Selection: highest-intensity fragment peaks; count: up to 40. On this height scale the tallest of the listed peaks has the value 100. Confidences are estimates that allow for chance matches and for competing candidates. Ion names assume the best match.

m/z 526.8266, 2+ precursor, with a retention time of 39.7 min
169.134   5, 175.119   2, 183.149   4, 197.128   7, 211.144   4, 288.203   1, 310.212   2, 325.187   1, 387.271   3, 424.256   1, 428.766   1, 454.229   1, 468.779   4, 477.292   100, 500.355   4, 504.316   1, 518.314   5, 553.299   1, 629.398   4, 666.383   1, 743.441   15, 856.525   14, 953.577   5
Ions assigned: 175.119 is y1+, 288.203 is y2+, 387.271 is y3+, 500.355 is y4+, 629.398 is y5+, 743.441 is y6+, 856.525 is y7+, 428.766 is y7++, 953.577 is y8+, 477.292 is y8++, 197.128 is b2+, 310.212 is b3+, 424.256 is b4+, 553.299 is b5+, 666.383 is b6+, 468.779 is y8-NH3++, 169.134 is a2+, 518.314 is precursor-NH3++, 183.149 is internal-PL-CO, 211.144 is internal-PL, 325.187 is internal-PLN, 454.229 is internal-PLNE
Candidates:
1. VPLNEIVIR - near certain, 99%
Calculated mass: 1051.6390 Da
Precursor error: -0.3 ppm
Neutral mass: 1051.639 Da

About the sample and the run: Fragmentation was done with HCD. No biological sample was used; the peptides were synthesised.